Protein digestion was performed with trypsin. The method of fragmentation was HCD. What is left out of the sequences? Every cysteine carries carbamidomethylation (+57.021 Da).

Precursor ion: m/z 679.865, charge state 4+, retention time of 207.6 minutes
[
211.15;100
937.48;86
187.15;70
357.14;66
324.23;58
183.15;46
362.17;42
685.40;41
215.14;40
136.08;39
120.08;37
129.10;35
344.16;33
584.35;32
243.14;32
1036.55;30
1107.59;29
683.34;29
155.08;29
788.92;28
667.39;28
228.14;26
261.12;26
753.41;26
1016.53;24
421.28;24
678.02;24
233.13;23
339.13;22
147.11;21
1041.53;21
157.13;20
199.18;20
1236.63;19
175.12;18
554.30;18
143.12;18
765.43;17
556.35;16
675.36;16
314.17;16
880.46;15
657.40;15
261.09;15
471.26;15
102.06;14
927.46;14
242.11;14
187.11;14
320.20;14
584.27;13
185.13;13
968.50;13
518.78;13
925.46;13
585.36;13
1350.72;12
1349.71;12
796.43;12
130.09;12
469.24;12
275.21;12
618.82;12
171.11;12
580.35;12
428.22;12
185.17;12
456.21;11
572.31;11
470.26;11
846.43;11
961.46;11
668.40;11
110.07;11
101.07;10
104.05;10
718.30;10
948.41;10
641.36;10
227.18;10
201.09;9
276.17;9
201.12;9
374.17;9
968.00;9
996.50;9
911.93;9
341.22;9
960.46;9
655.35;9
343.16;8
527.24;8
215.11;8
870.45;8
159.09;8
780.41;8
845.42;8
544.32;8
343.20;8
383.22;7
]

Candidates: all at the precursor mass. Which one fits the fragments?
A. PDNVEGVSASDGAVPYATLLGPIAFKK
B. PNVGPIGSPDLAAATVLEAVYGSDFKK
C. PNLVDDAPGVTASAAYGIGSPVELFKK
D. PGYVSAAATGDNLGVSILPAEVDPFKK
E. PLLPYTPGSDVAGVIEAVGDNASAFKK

(E)
For the b and y ions, the match counts are 2 for A, 3 for B, 3 for C, 3 for D and 26 for E.

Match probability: 0.99
What each peak is:
* 211.15 = b2+
* 937.48 = y9+
* 357.14 = internal-PGSD
* 324.23 = b3+
* 183.15 = a2+
* 362.17 = internal-PYT
* 685.40 = b6+
* 215.14 = internal-IE-CO
* 136.08 = immonium Y
* 120.08 = immonium F
* 129.10 = y1-H2O+
* 344.16 = internal-PYT-H2O
* 584.35 = b5+
* 243.14 = internal-IE
* 1036.55 = y10+
* 1107.59 = y11+
* 155.08 = internal-PG
* 788.92 = y16++
* 667.39 = b6-H2O+
* 228.14 = internal-VAG
* 261.12 = internal-PY
* 753.41 = y15++
* 1016.53 = y21++
* 421.28 = b4+
* 678.02 = y21+++
* 233.13 = internal-PY-CO
* 147.11 = y1+
* 1041.53 = b10+
* 199.18 = internal-LL-CO
* 1236.63 = y12+
* 554.30 = y11++
* 143.12 = internal-VA-CO
* 765.43 = y7+
* 556.35 = a5+
* 675.36 = y13++
* 314.17 = internal-IEA
* 880.46 = y8+
* 657.40 = a6+
* 102.06 = immonium E
* 242.11 = internal-PGS
* 187.11 = internal-DV-CO
* 968.50 = y20++ M+1
* 518.78 = y10++
* 1350.72 = y13+ M+1
* 1349.71 = y13+
* 130.09 = y1-NH3+
* 469.24 = y9++
* 275.21 = y2+
* 618.82 = y12++
* 171.11 = internal-VA
* 580.35 = y5+
* 227.18 = internal-LL
* 201.09 = internal-EA
* 276.17 = internal-FK
* 968.00 = y20++
* 341.22 = internal-AGVI
* 343.16 = internal-TPGS
* 215.11 = internal-DV
* 780.41 = y16-NH3++